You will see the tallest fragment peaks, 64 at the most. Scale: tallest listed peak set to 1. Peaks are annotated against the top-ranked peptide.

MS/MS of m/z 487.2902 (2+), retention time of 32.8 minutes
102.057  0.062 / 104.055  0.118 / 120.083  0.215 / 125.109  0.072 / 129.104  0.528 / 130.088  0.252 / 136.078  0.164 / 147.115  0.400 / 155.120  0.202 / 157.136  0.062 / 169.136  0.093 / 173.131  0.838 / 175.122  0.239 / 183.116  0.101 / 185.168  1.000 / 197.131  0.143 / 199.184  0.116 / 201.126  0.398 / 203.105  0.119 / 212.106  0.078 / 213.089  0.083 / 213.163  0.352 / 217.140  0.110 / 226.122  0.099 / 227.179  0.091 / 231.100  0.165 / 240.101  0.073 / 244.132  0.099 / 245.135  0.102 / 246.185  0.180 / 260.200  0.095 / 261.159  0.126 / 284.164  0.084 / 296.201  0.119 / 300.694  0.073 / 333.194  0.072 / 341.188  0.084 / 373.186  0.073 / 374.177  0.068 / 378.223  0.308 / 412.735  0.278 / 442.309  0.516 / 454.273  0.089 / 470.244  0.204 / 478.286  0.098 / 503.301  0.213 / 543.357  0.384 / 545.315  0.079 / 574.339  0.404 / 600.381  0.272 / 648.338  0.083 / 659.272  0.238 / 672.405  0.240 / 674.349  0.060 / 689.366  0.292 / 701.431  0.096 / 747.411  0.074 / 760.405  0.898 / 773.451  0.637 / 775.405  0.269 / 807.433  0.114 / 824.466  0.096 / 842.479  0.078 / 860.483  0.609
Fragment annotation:
102.057 → Imm-E
129.104 → y_1-H2O
130.088 → y_1-NH3
147.115 → y_1
173.131 → a_2
183.116 → b_2-H2O
201.126 → b_2
246.185 → y_2
284.164 → b_3-H2O
296.201 → int(PVV)
378.223 → y_7-H2O++
442.309 → y_4
478.286 → p-H2O++
543.357 → y_5
672.405 → y_6
773.451 → y_7
842.479 → y_8-H2O
860.483 → y_8
Best candidate: LSTETPVVK
Conf.: 99%
Modifications: none
Formula: C43H76N10O15
Error: +17.1 ppm
Bonds covered: 7 of 8
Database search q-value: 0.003
Order not shown by the fragments: P6-V7

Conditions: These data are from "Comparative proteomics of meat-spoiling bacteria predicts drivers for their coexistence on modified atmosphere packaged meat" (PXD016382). The sample: material: bacterial cells; medium: meat simulation medium; time: exponential growth phase. Digestion enzyme: trypsin. Fragmentation by HCD; spectra measured on Q Exactive HF-X.